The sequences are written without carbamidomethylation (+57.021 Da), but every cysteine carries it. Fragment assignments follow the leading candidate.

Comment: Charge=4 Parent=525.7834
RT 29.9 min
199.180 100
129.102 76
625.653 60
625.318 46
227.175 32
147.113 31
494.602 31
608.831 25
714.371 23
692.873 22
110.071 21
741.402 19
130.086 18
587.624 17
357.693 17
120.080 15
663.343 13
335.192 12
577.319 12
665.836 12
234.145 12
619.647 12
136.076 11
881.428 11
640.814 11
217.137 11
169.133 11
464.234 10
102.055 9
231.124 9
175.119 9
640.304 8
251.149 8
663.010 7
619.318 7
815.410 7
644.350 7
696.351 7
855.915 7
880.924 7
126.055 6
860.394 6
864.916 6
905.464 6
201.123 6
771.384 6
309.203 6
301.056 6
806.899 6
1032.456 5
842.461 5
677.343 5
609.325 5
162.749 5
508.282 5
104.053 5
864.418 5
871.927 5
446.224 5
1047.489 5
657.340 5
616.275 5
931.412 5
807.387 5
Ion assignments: 147.11 y1 +K | 234.15 y2 +S | 335.19 y3 +T | 464.23 y4 +E | 577.32 y5 +L | 714.37 y6 +H | 357.69 y6++ | 815.41 y14++ | 880.92 y15++ +M | 587.62 y15+++ | 625.32 y16+++ +L | 663.01 y17+++ +L | 227.18 b2 +LL | 129.10 y1-H2O | 130.09 y1-NH3 | 446.22 y4-H2O | 806.90 y14-NH3++ | 871.93 y15-H2O++ | 199.18 a2 | 251.15 int HL | 102.06 immonium E | 104.05 immonium M | 110.07 immonium H | 625.65 y16+++ isotope | 663.34 y17+++ isotope | 881.43 y15++ isotope
Sequence: LLLMSRNEEATKHLETSK (99%)
PTMs: none | Calculated monoisotopic mass: 2099.1045 Da | Mass error: +0.0 ppm | Explained intensity: 62% | Backbone bonds with an ion: 10 of 17 | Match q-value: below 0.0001 | From protein: RNA-binding protein FXR2 (FXR2, P51116) | Taxon: Homo sapiens | Observed mass: 2099.104 Da | Residues whose order the peaks leave open: S5-K12

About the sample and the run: The sample is from Homo sapiens. Protein reduced with 5 mM TCEP, alkylated with 50 mM iodoacetamide, trypsin digested (1:50, 16 h, 37 °C), C18 desalted, resuspended in 2% acetonitrile/0.1% formic acid; LC-MS/MS on Orbitrap Exploris 240. Conditions of this sample: treatment: untreated. Protease: trypsin. Note that the data were acquired on Orbitrap Exploris 240 with HCD fragmentation.